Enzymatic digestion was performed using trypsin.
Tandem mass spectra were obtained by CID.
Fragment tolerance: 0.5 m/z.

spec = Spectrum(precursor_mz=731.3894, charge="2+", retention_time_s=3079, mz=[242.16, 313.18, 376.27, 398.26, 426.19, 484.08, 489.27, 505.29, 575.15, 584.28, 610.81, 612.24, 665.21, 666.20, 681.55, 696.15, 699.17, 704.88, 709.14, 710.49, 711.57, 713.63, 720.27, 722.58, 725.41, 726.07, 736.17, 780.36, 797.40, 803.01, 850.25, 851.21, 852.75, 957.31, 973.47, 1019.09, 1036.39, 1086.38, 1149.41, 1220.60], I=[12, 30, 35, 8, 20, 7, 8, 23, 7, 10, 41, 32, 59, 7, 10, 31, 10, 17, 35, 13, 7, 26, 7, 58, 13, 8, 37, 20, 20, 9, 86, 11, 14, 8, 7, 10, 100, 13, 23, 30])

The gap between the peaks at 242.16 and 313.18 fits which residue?
A difference of 71.02 is observed; it matches alanine (A), residue mass 71.04.

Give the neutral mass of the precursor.
(m/z − 1.00728) × 2 = 1460.764 Da.

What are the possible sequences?
LQALWNAC[Carbamidomethyl]EK[TMT6plex]
Assignment confidence: near certain

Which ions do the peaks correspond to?
242.16 b2, 313.18 b3, 376.27 y1, 398.26 a4, 426.19 b4, 505.29 y2, 575.15 y7++, 584.28 a5, 610.81 y8++, 612.24 b5, 665.21 y3, 666.20 y3 isotope, 722.58 parent-H2O++, 726.07 b6, 736.17 y4, 780.36 b7-NH3, 797.40 b7, 850.25 y5, 851.21 y5 isotope, 957.31 b8, 1036.39 y6, 1086.38 b9, 1149.41 y7, 1220.60 y8